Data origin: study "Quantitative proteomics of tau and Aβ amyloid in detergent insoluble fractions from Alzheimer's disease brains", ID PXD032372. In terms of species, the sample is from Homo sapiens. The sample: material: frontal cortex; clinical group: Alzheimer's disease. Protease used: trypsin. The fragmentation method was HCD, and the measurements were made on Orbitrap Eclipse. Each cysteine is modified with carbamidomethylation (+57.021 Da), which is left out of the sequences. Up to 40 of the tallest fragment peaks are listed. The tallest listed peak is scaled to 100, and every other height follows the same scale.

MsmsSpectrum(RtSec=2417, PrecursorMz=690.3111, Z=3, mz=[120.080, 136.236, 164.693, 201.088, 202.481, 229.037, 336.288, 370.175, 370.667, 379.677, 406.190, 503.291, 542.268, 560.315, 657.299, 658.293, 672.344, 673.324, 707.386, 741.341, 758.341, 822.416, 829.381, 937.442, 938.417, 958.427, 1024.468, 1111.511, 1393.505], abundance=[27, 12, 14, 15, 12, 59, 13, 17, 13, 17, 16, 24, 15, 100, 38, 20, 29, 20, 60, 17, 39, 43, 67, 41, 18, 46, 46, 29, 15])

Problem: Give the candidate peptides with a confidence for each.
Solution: REQQDTAESSDDFGSQLR
Reliability: high, 99%

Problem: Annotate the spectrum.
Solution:
Imm-F	120.080
internal AE	201.088
b6-H2O++	370.667
b6++	379.677
b7-H2O++	406.190
y4	503.291
b4	542.268
y5	560.315
b5	657.299
y6	707.386
b6	758.341
y7	822.416
b7	829.381
y8	937.442
b8	958.427
y9	1024.468
y10	1111.511

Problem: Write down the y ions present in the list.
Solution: y4, y5, y6, y7, y8, y9 and y10.

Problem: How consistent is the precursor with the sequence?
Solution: Since the calculated m/z is 690.3104, the error works out to +1.0 ppm.

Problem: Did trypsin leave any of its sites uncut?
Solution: 1, C-terminal to R1.